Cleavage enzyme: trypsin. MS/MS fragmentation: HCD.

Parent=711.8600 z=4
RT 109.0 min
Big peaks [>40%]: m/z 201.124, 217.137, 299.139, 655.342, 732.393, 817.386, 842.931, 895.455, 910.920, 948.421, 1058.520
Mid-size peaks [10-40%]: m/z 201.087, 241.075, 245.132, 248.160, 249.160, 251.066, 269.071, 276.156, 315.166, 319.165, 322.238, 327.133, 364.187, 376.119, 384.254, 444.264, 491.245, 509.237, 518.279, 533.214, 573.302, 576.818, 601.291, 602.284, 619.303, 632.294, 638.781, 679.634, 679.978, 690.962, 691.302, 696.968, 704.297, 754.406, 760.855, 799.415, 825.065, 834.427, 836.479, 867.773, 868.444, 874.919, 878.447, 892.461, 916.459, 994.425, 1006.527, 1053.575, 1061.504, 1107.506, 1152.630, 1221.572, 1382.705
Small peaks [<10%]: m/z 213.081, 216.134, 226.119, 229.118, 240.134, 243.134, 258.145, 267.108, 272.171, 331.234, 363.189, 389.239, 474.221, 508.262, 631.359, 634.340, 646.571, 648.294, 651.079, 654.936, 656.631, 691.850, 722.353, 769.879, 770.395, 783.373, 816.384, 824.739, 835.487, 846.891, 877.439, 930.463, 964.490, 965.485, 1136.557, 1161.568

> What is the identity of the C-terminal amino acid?
Lysine, symbol K.

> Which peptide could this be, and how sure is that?
MLKAEMEDLVSSKDDVGKNVHELEK
Confidence: 0.99

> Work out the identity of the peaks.
ion	m/z
y2	276.156
y3	389.239
y4	518.279
y5	655.342
y6	754.406
y7	868.444
y9	1053.575
y10	1152.630
y10++	576.818
y11++	634.340
y12	1382.705
y12++	691.850
y14++	799.415
y15++	842.931
y16++	892.461
y18++	1006.527
y20++	1136.557
y22+++	824.739
b2	245.132
b4	444.264
b5	573.302
b8	948.421
b9	1061.504
b15++	846.891
y2-H2O	258.145
y5-H2O++	319.165
y15-NH3++	834.427
a2	217.137
int. MED	376.119
int. HELE	509.237

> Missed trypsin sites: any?
3 missed: after K3, K13 and K18.

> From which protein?
Myosin-11 (MYH11, P35749), residues 1508 to 1532.

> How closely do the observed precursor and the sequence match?
The calculated m/z equals 711.8584; accordingly, the error equals +2.2 ppm.

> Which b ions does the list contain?
b2, b4, b5, b8, b9 and b15.